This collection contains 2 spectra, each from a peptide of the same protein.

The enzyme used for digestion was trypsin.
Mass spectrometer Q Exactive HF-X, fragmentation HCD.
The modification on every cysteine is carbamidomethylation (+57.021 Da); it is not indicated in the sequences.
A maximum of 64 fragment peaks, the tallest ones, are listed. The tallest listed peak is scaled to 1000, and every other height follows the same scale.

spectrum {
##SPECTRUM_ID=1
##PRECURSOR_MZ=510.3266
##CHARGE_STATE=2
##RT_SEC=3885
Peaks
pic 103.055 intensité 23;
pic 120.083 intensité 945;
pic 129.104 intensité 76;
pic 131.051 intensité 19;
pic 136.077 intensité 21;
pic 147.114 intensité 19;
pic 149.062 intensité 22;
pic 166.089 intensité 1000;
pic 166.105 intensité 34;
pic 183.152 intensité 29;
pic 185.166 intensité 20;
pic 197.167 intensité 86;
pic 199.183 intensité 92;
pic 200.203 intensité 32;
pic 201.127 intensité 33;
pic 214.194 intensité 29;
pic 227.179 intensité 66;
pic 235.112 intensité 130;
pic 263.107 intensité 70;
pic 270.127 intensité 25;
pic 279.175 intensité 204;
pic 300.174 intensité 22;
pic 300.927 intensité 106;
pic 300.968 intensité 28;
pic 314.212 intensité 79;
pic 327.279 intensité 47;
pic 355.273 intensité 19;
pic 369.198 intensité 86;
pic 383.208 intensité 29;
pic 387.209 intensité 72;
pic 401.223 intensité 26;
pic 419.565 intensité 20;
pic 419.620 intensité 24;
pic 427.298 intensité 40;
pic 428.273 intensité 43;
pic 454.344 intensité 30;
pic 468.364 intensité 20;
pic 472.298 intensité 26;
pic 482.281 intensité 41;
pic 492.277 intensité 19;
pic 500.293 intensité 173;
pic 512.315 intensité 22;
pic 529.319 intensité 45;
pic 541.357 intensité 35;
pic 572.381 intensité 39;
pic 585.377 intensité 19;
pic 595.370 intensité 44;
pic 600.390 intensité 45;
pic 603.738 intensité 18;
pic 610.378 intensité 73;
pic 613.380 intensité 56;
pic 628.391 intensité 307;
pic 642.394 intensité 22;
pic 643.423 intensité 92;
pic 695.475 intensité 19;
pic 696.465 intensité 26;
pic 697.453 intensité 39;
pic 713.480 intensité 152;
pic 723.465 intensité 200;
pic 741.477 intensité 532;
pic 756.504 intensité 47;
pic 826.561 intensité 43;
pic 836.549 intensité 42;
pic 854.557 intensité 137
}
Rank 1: KIWTVLIF - 0.98
Explained peaks: y1 166.089; immonium F 120.083; b6 741.477; b5 628.391; y2 279.175; b6-H2O 723.465; IWTV internal 500.293; a6 713.480; b7 854.557; LI-CO internal 199.183; WTV-H2O internal 369.198; TVL internal 314.212; b5-H2O 610.378; WTV internal 387.209; LI internal 227.179; b4 529.319; b3 428.273; a7 826.561; b7-H2O 836.549; TVLI internal 427.298; TV internal 201.127; a2 214.194; IWT internal 401.223; IW internal 300.174

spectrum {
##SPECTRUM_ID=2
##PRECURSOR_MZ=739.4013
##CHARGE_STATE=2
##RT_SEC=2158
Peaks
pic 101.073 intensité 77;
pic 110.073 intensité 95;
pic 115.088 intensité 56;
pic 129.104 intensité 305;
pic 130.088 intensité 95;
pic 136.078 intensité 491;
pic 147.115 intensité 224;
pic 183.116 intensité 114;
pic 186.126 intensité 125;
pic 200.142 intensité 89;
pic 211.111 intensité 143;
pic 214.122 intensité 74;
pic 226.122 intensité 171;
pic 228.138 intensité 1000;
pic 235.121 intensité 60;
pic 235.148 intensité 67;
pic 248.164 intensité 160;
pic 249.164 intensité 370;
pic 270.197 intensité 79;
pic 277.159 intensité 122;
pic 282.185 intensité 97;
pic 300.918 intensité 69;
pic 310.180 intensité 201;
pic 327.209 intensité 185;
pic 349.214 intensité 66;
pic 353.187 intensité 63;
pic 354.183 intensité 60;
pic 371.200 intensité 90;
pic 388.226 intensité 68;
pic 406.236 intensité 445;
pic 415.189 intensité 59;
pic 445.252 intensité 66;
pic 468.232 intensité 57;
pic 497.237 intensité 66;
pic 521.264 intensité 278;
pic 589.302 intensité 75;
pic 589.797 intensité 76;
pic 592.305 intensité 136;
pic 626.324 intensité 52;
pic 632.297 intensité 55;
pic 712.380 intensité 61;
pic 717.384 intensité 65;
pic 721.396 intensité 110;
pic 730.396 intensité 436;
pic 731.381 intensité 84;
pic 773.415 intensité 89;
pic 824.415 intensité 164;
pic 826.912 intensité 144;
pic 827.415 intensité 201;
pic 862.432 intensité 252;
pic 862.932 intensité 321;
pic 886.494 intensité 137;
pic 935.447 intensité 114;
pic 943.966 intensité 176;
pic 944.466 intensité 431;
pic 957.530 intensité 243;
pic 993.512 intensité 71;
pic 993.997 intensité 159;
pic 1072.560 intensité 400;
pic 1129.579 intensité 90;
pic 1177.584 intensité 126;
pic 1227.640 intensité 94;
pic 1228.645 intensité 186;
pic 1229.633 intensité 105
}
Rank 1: RIPSSMTIAN(deam)GTTK - 0.99
Explained peaks: y4 406.236; parent-H2O++ 730.396; b10 1072.560; y1-H2O 129.104; y5 521.264; b9 957.530; y1 147.115; y2 248.164; b8 886.494; y6 592.305; y1-NH3 130.088; b11 1129.579; b7 773.415; b2 270.197; y4-H2O 388.226; y3 349.214

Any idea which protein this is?
asparagine synthase (glutamine-hydrolyzing) (asnB, A0A1D2LRT6, Brochothrix thermosphacta).

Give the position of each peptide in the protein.
RIPSSMTIANGTTK (511-524), KIWTVLIF (598-605).

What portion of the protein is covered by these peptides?
The sequence coverage is 22 of 633 residues, equal to 3%.